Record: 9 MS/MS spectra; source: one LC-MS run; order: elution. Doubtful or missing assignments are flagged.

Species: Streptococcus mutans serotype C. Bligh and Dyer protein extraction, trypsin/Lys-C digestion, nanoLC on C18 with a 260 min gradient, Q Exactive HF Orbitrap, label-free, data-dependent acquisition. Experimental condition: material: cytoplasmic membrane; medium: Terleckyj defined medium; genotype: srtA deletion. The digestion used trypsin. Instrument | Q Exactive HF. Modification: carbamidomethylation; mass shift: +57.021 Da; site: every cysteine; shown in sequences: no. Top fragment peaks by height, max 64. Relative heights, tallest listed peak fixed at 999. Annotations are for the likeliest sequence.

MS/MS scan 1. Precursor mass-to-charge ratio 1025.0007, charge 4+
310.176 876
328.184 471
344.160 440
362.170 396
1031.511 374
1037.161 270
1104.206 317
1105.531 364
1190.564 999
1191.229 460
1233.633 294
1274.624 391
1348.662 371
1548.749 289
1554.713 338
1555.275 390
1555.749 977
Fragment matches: 1105.531 [y11] | 1233.633 [y12 +K] | 1348.662 [y13 +D] | 1274.624 [y24^2] | 328.184 [b3 +EVV] | 310.176 [b3-H2O] | 344.160 [int. PYT-H2O] | 362.170 [int. PYT]
First choice: EVVSNPYTVGETASN(+0.98)GEKLQNQTTTVDKTSEAAANNISK [0.45]; alternatively EVVSN(+0.98)PYTVGETASNGEKLQNQTTTVDKTSEAAANNISK [0.05]

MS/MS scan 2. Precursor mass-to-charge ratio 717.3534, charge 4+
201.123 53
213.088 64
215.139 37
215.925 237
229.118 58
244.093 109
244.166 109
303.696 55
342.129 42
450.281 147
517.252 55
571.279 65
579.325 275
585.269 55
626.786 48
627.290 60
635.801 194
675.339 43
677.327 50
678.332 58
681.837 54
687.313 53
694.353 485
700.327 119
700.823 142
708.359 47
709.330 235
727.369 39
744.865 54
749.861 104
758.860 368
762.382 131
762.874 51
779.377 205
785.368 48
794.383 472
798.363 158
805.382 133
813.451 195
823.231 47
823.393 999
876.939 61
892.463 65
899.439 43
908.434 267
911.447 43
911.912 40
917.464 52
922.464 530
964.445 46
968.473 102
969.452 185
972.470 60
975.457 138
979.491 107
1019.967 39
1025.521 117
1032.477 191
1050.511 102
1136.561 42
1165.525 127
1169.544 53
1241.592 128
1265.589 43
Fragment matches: 450.281 [y3 +FKR] | 579.325 [y4 +E] | 694.353 [y5 +D] | 823.393 [y6 +E] | 922.464 [y7 +V] | 1050.511 [y8 +Q] | 675.339 [y11^2 +ALD] | 917.464 [y15^2] | 975.457 [b8] | 1032.477 [b9 +G] | 1169.544 [b10 +H] | 585.269 [b10^2] | 635.801 [b11^2 +T] | 709.330 [b12^2 +F] | 758.860 [b13^2 +V] | 794.383 [b14^2 +A] | 908.434 [b16^2 +LD] | 972.470 [b17^2 +Q] | 677.327 [y5-NH3] | 805.382 [y6-H2O] | 517.252 [y8-NH3^2] | 968.473 [b9-CH4SO] | 626.786 [b11-H2O^2] | 627.290 [b11-NH3^2] | 700.327 [b12-H2O^2] | 700.823 [b12-NH3^2] | 749.861 [b13-H2O^2] | 785.368 [b14-H2O^2] | 899.439 [b16-H2O^2] | 201.123 [int. LD-CO] | 215.139 [int. TL] | 229.118 [int. LD] | 244.093 [int. DQ] | 678.332 [y5-NH3 M+1]
First choice: VREM(+15.99)TLNDGHTFVALDQVEDEFKR with an M+1 precursor [0.99]
PTMs: oxidation on M4
Matched intensity: 69%
Organism: Streptococcus mutans
Order taken from the database: V1-D8, L15-D16, F22-R24

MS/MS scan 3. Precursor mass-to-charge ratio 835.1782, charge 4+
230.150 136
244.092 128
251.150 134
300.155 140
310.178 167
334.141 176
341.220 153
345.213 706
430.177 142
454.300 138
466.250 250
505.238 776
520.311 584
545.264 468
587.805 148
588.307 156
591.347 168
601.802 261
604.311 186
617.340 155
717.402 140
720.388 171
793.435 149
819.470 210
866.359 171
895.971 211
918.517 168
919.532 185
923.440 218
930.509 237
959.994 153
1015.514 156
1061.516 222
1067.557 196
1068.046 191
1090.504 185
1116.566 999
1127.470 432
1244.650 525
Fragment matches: 345.213 [y3 +PTK] | 505.238 [y4 +C] | 604.311 [y5 +V] | 717.402 [y6 +I] | 930.509 [y9 +GGV] | 1116.566 [y11 +GE] | 1244.650 [y12 +K] | 793.435 [y15^2 +EIV] | 959.994 [y18^2 +EGF] | 1067.557 [y20^2 +SQ] | 230.150 [b2 +TK] | 617.340 [b5 +HIH] | 545.264 [b9^2] | 601.802 [b10^2 +L] | 720.388 [y14-NH3^2] | 1015.514 [y19-NH3^2] | 244.092 [int. GEG] | 251.150 [int. HI] | 334.141 [int. EGF]
First choice: TKHIHWDGNLSQEGFEIVKGEGGVIVCPTK with an M+2 precursor [0.85]
PTMs: only the fixed ones
Matched intensity: 58%
Organism: Streptococcus mutans
Order taken from the database: T1-K2, H3-H5, W6-N9, S11-Q12, E13-F15, E16-V18, G20-E21, G22-V24, P28-K30

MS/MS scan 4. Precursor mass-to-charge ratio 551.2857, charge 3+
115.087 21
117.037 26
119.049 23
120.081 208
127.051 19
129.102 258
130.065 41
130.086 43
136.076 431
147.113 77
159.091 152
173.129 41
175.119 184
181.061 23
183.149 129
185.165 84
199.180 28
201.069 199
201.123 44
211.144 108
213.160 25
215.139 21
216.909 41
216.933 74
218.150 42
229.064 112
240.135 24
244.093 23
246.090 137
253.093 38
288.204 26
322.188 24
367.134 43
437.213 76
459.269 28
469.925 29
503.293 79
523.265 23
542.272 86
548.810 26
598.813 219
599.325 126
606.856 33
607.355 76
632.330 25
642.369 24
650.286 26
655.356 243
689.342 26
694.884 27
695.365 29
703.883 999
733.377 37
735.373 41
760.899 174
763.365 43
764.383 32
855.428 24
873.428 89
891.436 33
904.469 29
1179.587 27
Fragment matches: no ion series assigned
First choice: not identified

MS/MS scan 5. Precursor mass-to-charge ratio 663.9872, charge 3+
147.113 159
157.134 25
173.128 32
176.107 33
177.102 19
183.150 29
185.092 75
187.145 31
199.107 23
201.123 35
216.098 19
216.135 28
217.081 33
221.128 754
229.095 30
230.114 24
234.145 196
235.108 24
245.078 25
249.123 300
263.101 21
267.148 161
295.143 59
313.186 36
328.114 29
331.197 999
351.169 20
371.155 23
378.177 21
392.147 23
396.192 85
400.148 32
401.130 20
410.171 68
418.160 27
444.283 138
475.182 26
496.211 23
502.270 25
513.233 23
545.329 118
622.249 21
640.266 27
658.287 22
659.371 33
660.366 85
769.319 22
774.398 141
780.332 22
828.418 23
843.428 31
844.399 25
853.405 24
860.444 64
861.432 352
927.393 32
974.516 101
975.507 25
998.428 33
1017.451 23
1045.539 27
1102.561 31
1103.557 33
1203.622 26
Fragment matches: 147.113 [y1 +K] | 234.145 [y2 +S] | 331.197 [y3 +P] | 444.283 [y4 +L] | 545.329 [y5 +T] | 659.371 [y6 +N] | 774.398 [y7 +N(+0.98)] | 861.432 [y8 +S] | 974.516 [y9 +L] | 1203.622 [y12 +TGA] | 249.123 [b2 +TF] | 396.192 [b3 +F] | 658.287 [b5 +FD] | 216.135 [y2-H2O] | 313.186 [y3-H2O] | 843.428 [y8-H2O] | 844.399 [y8-NH3] | 378.177 [b3-H2O] | 769.319 [b6-H2O] | 927.393 [b8-H2O] | 998.428 [b9-H2O] | 221.128 [a2] | 173.128 [int. LS-CO] | 185.092 [int. PS] | 201.123 [int. LS] | 216.098 [int. NT] | 217.081 [int. DE-CO] | 230.114 [int. TGA] | 235.108 [int. FD-CO] | 245.078 [int. DE] | 263.101 [int. FD] | 267.148 [int. FF-CO] | 295.143 [int. FF] | 392.147 [int. FDE] | 410.171 [int. FFD]
First choice: TFFFDETGALSN(+0.98)NTLPSK [0.55]; alternatively TFFFDETGALSNN(+0.98)TLPSK [0.45]
Too few site-determining ions to place the modification firmly.
Organism: Streptococcus mutans

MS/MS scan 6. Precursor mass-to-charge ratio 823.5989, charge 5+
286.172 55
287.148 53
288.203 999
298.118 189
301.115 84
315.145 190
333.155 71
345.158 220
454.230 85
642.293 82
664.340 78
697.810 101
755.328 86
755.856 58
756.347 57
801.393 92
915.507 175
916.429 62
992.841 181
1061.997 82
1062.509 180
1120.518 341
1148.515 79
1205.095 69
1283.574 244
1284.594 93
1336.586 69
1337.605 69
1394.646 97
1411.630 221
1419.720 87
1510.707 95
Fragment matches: 288.203 [y2 +IR] | 664.340 [y5 +NFD] | 801.393 [y6 +H] | 916.429 [y7 +D] | 1120.518 [y9 +GF] | 1283.574 [y10 +Y] | 642.293 [y10^2] | 1411.630 [y11 +Q] | 1510.707 [y12 +V] | 755.856 [y12^2] | 1061.997 [y18^2] | 345.158 [b3 +VMN] | 697.810 [y11-NH3^2] | 301.115 [int. AND] | 333.155 [int. NFA]
First choice: VMNFANDSKVDAN(+0.98)GKLIGDPTETALVQYGFDHNFDIR with an M+1 precursor [0.65]; alternatively VMNFAN(+0.98)DSKVDANGKLIGDPTETALVQYGFDHNFDIR with an M+1 precursor [0.15]; alternatively VMNFANDSKVDANGKLIGDPTETALVQYGFDHNFDIR with an M+2 precursor [0.05]
A deamidated peptide is hard to tell from a heavier isotope of the unmodified one.
Organism: Streptococcus mutans

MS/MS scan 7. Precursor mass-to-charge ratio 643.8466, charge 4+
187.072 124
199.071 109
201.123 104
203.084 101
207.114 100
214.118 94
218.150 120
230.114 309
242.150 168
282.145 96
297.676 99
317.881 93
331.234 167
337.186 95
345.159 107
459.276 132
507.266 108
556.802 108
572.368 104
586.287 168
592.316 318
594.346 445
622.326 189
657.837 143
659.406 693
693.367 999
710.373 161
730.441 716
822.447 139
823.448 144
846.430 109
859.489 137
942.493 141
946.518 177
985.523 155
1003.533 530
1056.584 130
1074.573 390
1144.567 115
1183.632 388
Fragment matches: 218.150 [y2 +AK] | 331.234 [y3 +L] | 572.368 [y5 +LQ] | 659.406 [y6 +S] | 730.441 [y7 +A] | 859.489 [y8 +E] | 946.518 [y9 +S] | 1003.533 [y10 +G] | 1074.573 [y11 +A] | 594.346 [y12^2 +L] | 230.114 [b2 +TQ] | 586.287 [b5 +EQV] | 942.493 [b8 +DKI] | 556.802 [b10^2 +VA] | 1183.632 [b11 +A] | 592.316 [b11^2] | 657.837 [b12^2 +M] | 693.367 [b13^2 +A] | 201.123 [y2-NH3] | 985.523 [y10-H2O] | 1056.584 [y11-H2O] | 203.084 [int. AM] | 242.150 [int. LQ] | 345.159 [int. AAMA]
First choice: TQEQVDKIVAAMALAGSEASLQLAK [0.99]
PTMs: none
Matched intensity: 78%
Organism: Streptococcus mutans
Peptide ends: one end was not made by the enzyme
Order taken from the database: T1-Q2, E3-V5, D6-I8, V9-A10, L21-Q22, A24-K25

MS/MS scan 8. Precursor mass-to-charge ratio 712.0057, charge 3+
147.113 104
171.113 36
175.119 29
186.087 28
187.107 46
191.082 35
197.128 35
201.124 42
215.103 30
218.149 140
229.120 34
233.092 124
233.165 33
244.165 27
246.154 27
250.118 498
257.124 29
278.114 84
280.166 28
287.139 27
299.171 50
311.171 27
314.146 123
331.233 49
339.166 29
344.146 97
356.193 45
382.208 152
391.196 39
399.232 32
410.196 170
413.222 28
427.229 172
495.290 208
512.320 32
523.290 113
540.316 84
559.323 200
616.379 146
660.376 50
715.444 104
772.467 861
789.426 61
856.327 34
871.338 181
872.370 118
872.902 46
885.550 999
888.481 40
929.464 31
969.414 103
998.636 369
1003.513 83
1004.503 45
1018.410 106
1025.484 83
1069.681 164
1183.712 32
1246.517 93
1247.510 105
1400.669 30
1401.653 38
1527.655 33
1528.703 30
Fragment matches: 147.113 [y1 +K] | 218.149 [y2 +A] | 331.233 [y3 +L] | 559.323 [y5 +PM] | 280.166 [y5^2] | 660.376 [y6 +T] | 789.426 [y7 +E] | 888.481 [y8 +V] | 1003.513 [y9 +D] | 1400.669 [y12 +D(+21.98)FI] | 278.114 [b2 +NY] | 391.196 [b3 +L] | 871.338 [b7] | 1018.410 [b8 +F] | 1246.517 [b10 +ID] | 201.124 [y2-NH3] | 250.118 [a2] | 344.146 [int. LDD] | 413.222 [int. PMLA] | 1247.510 [b10 M+1]
First choice: NYLDDLDFIDVETPMLAK with a sodium ion in place of a proton (+21.982 Da); the site is not settled [0.90]
Organism: Streptococcus mutans

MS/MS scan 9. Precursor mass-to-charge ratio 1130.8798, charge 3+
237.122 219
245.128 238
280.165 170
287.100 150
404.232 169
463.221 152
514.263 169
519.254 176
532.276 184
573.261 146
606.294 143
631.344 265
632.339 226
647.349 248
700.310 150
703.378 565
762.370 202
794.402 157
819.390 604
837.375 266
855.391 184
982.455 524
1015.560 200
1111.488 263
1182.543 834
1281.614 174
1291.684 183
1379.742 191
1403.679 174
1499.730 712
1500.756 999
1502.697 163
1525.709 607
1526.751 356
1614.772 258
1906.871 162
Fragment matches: 404.232 [y3 +WAK] | 519.254 [y4 +D] | 632.339 [y5 +L] | 703.378 [y6 +A] | 1403.679 [y13] | 1500.756 [y14 +P] | 1614.772 [y15 +N] | 855.391 [b8] | 837.375 [b8-H2O] | 237.122 [a2] | 532.276 [int. PSLYA] | 631.344 [int. PSLYAV]
First choice: TYTEGFGVPSLYAVYQNPTGN(+0.98)AENIALDWAK [0.50]; alternatively TYTEGFGVPSLYAVYQNPTGNAEN(+0.98)IALDWAK [0.30]; alternatively TYTEGFGVPSLYAVYQN(+0.98)PTGNAENIALDWAK [0.05]
Too few site-determining ions to place the modification firmly.
Organism: Streptococcus mutans